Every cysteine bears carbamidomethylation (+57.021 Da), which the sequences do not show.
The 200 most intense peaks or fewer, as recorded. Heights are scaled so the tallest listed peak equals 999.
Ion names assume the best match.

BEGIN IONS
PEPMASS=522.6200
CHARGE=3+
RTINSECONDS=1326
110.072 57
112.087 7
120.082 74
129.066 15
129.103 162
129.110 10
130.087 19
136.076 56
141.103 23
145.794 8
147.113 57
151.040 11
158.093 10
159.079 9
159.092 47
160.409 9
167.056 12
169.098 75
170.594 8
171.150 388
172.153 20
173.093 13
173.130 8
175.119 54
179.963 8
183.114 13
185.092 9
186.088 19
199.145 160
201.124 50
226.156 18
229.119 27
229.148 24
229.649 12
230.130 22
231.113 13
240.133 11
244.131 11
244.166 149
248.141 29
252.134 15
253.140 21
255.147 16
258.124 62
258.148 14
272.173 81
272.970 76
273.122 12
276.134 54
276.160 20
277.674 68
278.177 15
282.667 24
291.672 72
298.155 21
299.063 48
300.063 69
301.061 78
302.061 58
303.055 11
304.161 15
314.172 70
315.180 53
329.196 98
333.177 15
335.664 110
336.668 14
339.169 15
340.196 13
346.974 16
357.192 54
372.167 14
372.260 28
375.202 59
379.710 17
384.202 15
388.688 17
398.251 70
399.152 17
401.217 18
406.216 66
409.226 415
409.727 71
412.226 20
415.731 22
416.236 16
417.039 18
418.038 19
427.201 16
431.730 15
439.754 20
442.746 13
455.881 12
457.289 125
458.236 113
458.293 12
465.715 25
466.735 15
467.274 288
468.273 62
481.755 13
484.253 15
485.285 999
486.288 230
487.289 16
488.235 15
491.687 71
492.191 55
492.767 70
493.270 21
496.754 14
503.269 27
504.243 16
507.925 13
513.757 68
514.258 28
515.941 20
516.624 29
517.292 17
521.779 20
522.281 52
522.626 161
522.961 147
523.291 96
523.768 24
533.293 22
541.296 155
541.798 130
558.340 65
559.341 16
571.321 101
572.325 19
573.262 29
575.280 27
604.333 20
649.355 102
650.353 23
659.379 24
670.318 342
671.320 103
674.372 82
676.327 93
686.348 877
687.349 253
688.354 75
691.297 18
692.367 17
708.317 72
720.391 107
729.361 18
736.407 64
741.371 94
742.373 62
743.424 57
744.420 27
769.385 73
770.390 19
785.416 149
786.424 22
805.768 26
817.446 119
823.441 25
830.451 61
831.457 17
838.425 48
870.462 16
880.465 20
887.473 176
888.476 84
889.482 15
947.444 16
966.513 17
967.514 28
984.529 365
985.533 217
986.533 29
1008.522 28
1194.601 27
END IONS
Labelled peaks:
ion	m/z
y_1 +K	147.113
y_2 +P	244.166
y_3 +K	372.260
y_4 +W	558.340
y_6 +GQ	743.424
y_7 +S	830.451
y_7 2+	415.731
y_8 +G	887.473
y_9 +P	984.529
y_9 2+	492.767
y_10 2+ +P	541.296
b_4	398.251
b_5 +S	485.285
b_6 2+ +P	291.672
b_7 2+ +P	340.196
b_8 +G	736.407
b_9 +S	823.441
b_9 2+	412.226
b_10 +G	880.465
b_11 +Q	1008.522
b_12 +W	1194.601
y_1-H2O	129.103
y_1-NH3	130.087
y_2-H2O	226.156
y_9-H2O	966.513
y_9-NH3 2+	484.253
b_5-H2O	467.274
b_6-H2O 2+	282.667
b_10-H2O 2+	431.730
a_5	457.289
p-H2O 3+	516.624
p 3+	522.626
internal PPG	252.134
internal GSPP	339.169
internal GQW	372.167
imm. R-NH3	112.087
imm. W	159.092
y_7 2+ isotope	416.236
a_5 isotope	458.293
b_5-H2O isotope	468.273
b_5 isotope	486.288
b_5 2nd isotope	487.289
y_9 2+ isotope	493.270
p 3+ isotope	522.961
p 3+ 2nd isotope	523.291
y_10 2+ isotope	541.798
y_4 isotope	559.341
y_7 isotope	831.457
y_8 isotope	888.476
y_8 2nd isotope	889.482
y_9 isotope	985.533
y_9 2nd isotope	986.533
Potential peptides:
- RLAGSPPGSGQWKPK | 0.90
Modified residues: none
Monoisotopic mass: 1564.8474 Da
Backbone bonds with an ion: 11 of 14
Organism: Homo sapiens
Observed mass: 1564.838 Da

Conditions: The sample material stems from Homo sapiens. Ion dissociation was performed by HCD.